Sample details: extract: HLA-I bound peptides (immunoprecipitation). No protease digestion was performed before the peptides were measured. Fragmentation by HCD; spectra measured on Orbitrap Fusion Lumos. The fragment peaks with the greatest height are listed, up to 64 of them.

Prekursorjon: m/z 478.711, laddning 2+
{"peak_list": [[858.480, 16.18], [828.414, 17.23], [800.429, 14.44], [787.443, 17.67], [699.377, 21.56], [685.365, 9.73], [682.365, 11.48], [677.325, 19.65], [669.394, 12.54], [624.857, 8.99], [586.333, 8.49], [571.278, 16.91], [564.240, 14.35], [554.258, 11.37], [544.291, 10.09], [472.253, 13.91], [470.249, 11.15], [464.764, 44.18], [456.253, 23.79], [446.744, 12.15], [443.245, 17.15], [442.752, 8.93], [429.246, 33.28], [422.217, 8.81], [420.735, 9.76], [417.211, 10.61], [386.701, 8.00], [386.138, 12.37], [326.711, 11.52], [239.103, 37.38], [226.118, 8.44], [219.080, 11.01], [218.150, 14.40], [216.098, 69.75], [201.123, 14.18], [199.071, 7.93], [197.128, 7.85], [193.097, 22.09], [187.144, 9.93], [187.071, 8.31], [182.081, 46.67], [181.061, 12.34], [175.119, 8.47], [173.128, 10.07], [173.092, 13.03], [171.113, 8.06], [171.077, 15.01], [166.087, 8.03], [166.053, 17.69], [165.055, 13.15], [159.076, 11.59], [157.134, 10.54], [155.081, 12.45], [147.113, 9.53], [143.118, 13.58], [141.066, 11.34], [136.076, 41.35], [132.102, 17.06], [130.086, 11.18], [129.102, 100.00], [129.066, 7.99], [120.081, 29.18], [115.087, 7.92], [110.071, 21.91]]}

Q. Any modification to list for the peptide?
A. Yes. Present: oxidation on M7.

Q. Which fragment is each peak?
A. y1 = 182.08, y2 = 239.10, y3 = 386.14, b2 = 216.10, b6 = 571.28, y6-CH4SO = 564.24, y7-CH4SO = 677.33, b2-NH3 = 199.07, b6-NH3 = 554.26, Y immonium = 136.08

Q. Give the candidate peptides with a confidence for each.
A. SQIGNAM(ox)GY (0.99)

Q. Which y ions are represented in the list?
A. y1, y2 and y3.

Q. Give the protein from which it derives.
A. WASH complex subunit 4 (WASHC4, Q2M389), residues 917 to 925.

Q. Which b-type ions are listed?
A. b2 and b6.